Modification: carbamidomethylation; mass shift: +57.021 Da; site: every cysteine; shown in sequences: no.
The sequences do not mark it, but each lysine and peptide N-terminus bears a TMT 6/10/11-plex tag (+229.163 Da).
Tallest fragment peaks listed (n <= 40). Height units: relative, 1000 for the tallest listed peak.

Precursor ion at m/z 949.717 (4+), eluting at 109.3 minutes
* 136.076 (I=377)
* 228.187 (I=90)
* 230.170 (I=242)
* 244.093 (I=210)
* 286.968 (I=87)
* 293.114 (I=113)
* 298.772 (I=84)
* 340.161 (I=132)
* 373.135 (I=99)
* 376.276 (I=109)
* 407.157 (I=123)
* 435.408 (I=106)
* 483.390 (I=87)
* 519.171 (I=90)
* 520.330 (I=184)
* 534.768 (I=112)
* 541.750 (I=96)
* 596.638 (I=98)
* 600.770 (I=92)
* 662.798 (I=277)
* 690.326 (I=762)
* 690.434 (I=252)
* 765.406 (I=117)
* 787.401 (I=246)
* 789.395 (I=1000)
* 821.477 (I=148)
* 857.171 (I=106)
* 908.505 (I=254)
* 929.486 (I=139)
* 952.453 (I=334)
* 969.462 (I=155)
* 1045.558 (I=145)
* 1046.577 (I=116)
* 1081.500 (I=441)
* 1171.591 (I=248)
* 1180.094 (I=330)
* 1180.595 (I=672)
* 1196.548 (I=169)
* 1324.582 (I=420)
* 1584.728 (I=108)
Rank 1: SGNSDVYENEIPGGQYTNLHFQAHSMGLGSK
Reliability: high, 90%
Mods: only the fixed ones; Elemental formula: C159[13C]8H253N43[15N]2O54S; Calculated mass: 3794.8364 Da; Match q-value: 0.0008; Organism: Felis catus; Neutral mass: 3794.839 Da; Order taken from the database: S1-D5, N9-E10, P12-A23, G27-L28, G29-S30
Identified fragments: 376.276 is y1; 520.330 is y3; 690.434 is y5; 821.477 is y6; 908.505 is y7; 1045.558 is y8; 1180.094 is y20^2+; 690.326 is b5; 789.395 is b6; 952.453 is b7; 1081.500 is b8; 1324.582 is b10; 1171.591 is y20-NH3^2+; 244.093 is int. EN; 293.114 is int. YE; 340.161 is int. PGGQ; 373.135 is int. ENE; 407.157 is int. YEN; 136.076 is imm. Y; 230.170 is cleaved tag; 1180.595 is y20^2+ isotope

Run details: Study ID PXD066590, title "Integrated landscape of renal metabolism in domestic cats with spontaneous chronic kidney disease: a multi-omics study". Source species: Felis catus. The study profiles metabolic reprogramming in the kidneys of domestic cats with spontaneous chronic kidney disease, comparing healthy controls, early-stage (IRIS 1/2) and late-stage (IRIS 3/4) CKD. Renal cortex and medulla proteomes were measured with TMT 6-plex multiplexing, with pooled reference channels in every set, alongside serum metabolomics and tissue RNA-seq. The proteins had been digested by trypsin. Instrument used: Orbitrap Fusion Lumos.